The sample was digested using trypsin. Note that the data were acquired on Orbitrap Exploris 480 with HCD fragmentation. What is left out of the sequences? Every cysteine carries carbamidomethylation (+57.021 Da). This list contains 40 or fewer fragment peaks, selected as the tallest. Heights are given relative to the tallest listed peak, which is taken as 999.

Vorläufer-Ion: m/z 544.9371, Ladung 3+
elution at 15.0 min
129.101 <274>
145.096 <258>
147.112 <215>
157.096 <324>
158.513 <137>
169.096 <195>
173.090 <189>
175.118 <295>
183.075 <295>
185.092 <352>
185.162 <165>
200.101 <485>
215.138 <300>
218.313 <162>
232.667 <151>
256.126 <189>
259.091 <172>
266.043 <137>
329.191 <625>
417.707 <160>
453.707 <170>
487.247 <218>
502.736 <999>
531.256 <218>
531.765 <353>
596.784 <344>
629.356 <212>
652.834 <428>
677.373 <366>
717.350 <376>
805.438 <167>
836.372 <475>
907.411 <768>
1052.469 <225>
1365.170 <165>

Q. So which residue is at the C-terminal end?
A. Arginine, i.e. R.

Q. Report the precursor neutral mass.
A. 1631.789 Da, found by subtracting 1.00728 from the m/z and multiplying the difference by 3.

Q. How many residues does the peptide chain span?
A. Residues: 14.

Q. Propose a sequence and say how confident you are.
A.
1. AQEIEEQQGYKPGR [secure, 99%]

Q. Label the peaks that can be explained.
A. [(175.12, "y(1)"), (183.08, "b(2)-NH3"), (200.10, "b(2)"), (329.19, "y(3)"), (531.77, "y(9)^2"), (652.83, "y(11)^2"), (677.37, "y(6)"), (717.35, "y(12)^2")]

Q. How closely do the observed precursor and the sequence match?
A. -0.5 ppm, based on a calculated m/z of 544.9374.